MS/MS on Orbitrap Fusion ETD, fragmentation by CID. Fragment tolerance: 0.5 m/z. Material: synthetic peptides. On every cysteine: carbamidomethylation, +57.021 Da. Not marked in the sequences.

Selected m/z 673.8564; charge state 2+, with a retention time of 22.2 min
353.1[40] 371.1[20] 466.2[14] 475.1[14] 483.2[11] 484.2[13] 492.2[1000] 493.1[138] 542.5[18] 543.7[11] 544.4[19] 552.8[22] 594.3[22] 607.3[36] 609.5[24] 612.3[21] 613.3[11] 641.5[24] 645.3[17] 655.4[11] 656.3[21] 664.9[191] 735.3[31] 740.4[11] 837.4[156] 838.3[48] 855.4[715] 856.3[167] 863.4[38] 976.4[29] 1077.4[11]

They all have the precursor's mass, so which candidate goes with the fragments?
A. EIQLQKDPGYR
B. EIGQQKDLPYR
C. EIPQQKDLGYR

A
Matches (b and y ions) = 12 for A, 2 for B and 2 for C.

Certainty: 99%
Peak assignments: 353.1 -> b3-H2O; 371.1 -> b3; 466.2 -> b4-H2O; 484.2 -> b4; 492.2 -> y4; 493.1 -> y4 M+1; 552.8 -> y9^2+; 594.3 -> b5-H2O; 607.3 -> y5; 609.5 -> y10^2+; 612.3 -> b5; 613.3 -> b5 M+1; 664.9 -> precursor-H2O^2+; 735.3 -> y6; 740.4 -> b6; 837.4 -> b7-H2O; 855.4 -> b7; 856.3 -> b7 M+1; 863.4 -> y7; 976.4 -> y8